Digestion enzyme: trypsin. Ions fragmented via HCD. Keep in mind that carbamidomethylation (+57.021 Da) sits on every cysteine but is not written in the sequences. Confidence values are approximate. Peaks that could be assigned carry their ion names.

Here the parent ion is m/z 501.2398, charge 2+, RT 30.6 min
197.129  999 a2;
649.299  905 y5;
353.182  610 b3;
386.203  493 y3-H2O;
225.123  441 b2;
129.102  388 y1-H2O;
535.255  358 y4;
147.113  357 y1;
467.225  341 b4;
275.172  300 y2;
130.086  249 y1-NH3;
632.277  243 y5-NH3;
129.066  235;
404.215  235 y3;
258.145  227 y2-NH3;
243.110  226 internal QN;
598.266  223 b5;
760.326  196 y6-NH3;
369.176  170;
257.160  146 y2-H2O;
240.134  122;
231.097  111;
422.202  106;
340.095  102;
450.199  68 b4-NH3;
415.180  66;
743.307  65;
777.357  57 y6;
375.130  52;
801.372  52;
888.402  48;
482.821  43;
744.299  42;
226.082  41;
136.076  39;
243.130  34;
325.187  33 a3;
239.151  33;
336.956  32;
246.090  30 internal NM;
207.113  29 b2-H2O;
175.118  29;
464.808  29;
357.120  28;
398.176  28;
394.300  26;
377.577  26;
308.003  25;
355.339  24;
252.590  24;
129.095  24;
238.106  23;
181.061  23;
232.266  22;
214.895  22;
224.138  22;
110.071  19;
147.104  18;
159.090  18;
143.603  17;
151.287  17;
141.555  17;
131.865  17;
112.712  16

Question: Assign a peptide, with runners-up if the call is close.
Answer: {"[-17.0265]-QIQNMEQK": "99%"}

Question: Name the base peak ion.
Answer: The ion a2 accounts for m/z 197.129: the first 2 residues (QI), charge 1+, minus CO.

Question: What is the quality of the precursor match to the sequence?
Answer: Theoretical m/z = 501.2397, thus error = +0.3 ppm.